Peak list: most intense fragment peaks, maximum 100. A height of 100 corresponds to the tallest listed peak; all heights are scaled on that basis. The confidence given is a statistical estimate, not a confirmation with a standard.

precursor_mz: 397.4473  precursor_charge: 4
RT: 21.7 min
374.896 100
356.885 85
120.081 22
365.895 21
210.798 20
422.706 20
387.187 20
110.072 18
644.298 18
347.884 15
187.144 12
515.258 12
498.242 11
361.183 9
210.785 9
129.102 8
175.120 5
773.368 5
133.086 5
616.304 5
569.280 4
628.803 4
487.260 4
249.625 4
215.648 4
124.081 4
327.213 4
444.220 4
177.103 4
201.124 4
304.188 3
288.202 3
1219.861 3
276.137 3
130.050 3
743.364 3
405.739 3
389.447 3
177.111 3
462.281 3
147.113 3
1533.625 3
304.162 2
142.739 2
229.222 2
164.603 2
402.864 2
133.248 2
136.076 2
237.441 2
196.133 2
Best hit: SREAAEVAGFAHGER
Confidence: 0.99
PTMs: none | Elemental formula: C66H103N23O23 | Backbone bonds with an ion: 10 of 14 | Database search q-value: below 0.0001 | Protein's organism: Cupriavidus necator | Precursor neutral mass: 1585.760 Da | Residues the ladder does not order: S1-A4, G9-F10
Peak labels: immonium F 120.081 | y8^2 422.706 | y7^2 387.187 | immonium H 110.072 | b6 644.298 | b5 515.258 | y4 498.242 | y3 361.183 | y1 175.120 | y7 773.368 | a6 616.304 | y5 569.280 | a5 487.260 | y4^2 249.625 | b4 444.220 | y5-18^2 276.137 | b7 743.364 | y2 304.162

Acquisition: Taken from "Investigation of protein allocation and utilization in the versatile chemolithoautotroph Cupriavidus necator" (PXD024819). Organism of origin: Cupriavidus necator H16. The sample: strain: H16 (DSM 428); genome: GCA_000009285.2; material: whole cells; setting: chemostat steady state; medium: minimal medium, ammonium limitation (fructose carbon source); dilution rate: 0.25 per hour. Protein digestion was performed with trypsin. Peptides were fragmented with HCD and the spectra were recorded on Q Exactive HF.